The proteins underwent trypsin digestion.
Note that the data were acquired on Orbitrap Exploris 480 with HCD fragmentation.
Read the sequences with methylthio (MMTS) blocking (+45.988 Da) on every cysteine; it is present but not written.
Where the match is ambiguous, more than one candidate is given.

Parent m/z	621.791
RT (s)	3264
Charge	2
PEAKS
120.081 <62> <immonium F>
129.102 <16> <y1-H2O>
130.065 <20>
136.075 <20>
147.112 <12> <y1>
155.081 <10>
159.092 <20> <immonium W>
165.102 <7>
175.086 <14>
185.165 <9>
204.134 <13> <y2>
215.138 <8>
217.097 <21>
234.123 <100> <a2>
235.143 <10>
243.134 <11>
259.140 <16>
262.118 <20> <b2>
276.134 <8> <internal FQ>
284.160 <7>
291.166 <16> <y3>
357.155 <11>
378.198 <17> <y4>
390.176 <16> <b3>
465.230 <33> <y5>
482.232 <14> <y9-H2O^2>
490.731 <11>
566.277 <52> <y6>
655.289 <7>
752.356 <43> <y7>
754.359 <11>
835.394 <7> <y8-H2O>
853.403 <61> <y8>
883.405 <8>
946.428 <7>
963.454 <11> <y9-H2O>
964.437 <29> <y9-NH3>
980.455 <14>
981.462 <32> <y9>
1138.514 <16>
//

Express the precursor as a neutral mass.
1241.567 Da, from (m/z − 1.00728) × 2.

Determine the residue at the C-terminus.
Lysine (K).

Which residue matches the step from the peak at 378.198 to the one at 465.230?
The gap is 87.032, which matches serine (S), residue mass 87.032.

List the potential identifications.
NFQTWTSSSGK [high, 99%]

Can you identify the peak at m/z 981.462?
The peak at m/z 981.462 is the ion y9, which here means the last 9 residues (QTWTSSSGK), charge 1+.

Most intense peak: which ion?
m/z 234.123 = a2; the first 2 residues (NF), charge 1+, minus CO.

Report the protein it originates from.
Phosphatidylinositol-3,4,5-trisphosphate 3-phosphatase (AXG93_369s1460, A0A176VU73), residues 72 to 82; the same sequence is also encoded elsewhere (other genes: 1).